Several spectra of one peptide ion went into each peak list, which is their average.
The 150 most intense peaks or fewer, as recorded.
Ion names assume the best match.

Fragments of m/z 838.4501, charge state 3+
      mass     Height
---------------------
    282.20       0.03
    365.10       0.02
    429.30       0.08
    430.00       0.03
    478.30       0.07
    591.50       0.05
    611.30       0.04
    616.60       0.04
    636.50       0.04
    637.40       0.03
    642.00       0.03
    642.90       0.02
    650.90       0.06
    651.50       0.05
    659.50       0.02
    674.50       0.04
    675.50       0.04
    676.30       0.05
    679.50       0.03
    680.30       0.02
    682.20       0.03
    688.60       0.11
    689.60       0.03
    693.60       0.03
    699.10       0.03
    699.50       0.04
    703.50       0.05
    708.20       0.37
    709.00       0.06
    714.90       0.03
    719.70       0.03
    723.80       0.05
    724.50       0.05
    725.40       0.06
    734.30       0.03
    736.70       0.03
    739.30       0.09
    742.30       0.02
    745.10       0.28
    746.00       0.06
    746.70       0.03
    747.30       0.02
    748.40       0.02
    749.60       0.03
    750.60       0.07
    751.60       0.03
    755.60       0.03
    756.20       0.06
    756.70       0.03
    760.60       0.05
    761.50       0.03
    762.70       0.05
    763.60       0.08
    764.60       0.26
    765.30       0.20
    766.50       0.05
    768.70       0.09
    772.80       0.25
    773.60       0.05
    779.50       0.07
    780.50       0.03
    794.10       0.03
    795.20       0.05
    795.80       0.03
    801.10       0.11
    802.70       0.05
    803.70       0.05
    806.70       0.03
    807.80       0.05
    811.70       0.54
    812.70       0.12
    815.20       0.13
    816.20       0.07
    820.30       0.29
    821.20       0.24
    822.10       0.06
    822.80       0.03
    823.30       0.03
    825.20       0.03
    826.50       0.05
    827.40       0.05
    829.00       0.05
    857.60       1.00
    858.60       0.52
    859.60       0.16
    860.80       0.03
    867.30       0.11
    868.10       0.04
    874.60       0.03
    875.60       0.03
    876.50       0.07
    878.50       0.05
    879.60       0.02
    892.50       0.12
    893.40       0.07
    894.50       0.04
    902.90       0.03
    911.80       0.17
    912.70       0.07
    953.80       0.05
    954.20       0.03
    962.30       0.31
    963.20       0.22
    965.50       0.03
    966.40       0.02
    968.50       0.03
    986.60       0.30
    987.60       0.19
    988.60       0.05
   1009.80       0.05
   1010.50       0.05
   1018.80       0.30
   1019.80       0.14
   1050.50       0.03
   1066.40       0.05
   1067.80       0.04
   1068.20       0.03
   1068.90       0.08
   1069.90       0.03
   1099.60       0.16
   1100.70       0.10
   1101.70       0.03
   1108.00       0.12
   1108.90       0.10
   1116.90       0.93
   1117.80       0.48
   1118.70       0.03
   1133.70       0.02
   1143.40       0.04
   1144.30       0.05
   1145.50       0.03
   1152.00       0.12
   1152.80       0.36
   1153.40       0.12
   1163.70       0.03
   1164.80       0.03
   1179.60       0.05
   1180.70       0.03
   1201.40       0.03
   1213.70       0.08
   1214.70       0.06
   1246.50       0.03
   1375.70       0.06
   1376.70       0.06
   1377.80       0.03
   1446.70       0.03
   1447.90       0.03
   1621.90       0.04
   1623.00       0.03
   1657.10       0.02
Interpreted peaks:
ion	m/z
y6	703.50
y7	760.60
y8	857.60
y9	986.60
y10	1099.60
y11	1213.70
y15	1621.90
y15 2+	811.70
y17 2+	911.80
y18 2+	962.30
y19 2+	1018.80
y21 2+	1116.90
y21 3+	745.10
y22 2+	1152.00
y22 3+	768.70
y23 3+	801.10
b3	282.20
b5	478.30
b6	591.50
b8	763.60
b9	892.50
b12	1163.70
b14 2+	708.20
b15 2+	764.60
y7 13C	761.50
y8 13C	858.60
b9 13C	893.40
y9 13C	987.60
y10 13C	1100.70
b12 13C	1164.80
y11 13C	1214.70
y15 13C	1623.00
Plausible peptides: {"LPAPVLTAEPSSHNLEPGSTVQLR": 0.99}
Elemental formula: C110H181N31O36
Explained intensity: 48%
From protein: Alpha-1B-glycoprotein (A1bg, Q9EPH1)
Location: 319-342
Protein's organism: Rattus norvegicus
Order taken from the database: P4-V5, P10-S12, S19-R24

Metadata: In terms of species, the sample is from Rattus norvegicus. Fragmented using CID. Fragment tolerance: 0.5 m/z.